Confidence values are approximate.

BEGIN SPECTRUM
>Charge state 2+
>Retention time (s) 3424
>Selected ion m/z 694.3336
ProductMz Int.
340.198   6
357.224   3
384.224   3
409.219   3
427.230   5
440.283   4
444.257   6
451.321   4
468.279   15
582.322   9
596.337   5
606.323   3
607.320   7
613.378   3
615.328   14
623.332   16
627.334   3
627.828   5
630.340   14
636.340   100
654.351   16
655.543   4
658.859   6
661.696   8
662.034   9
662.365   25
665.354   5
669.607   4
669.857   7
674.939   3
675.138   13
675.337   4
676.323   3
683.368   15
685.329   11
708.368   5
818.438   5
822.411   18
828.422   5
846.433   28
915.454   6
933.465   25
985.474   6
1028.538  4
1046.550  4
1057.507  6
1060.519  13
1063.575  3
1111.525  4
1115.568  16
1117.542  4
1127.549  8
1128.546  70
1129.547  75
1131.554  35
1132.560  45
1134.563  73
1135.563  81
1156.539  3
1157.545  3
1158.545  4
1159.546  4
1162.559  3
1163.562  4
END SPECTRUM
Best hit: [+304.2071]-YNTYSIS[+79.9663]R
Confidence: 0.99
Alternative assignments: -
Modified residues: a TMTpro tag on the N-terminus and phosphorylation on S7
Molecular formula: C52[13C]7H92N13[15N]2O21P
Theoretical neutral mass: 1386.6505 Da
Error: +1.5 ppm
Bonds covered: 6 of 7
Ion assignments:
357.224: y3-H3PO4
440.283: a1
444.257: y4-H3PO4
468.279: b1
582.322: b2
607.320: y5-H3PO4
665.354: b3-H2O
683.368: b3
685.329: precursor-H2O²⁺
708.368: y6-H3PO4
818.438: a4
822.411: y7-H3PO4
828.422: b4-H2O
846.433: b4
915.454: b5-H2O
933.465: b5
1028.538: b6-H2O
1046.550: b6
1115.568: b7-H3PO4

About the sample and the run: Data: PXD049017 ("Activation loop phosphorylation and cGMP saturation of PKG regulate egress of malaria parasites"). Source species: Plasmodium falciparum 3D7. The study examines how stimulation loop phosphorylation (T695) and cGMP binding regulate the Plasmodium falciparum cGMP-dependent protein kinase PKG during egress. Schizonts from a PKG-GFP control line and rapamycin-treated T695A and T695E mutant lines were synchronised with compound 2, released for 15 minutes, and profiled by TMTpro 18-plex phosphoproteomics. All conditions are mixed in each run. Sample conditions: strain: 3D7; material: schizonts; treatment: compound 2 for 2 h then washout for 15 min; extract: phosphopeptides (SMOAC TiO2 and Fe-NTA), high pH reversed-phase fraction; tmt mix: PKG-GFP control, pkg T695A and pkg T695E lines (rapamycin treated), 3 biological x 2 technical replicates; fraction: 4. Digestion enzyme: trypsin. Instrument used: Orbitrap Eclipse. Fragmentation used: CID.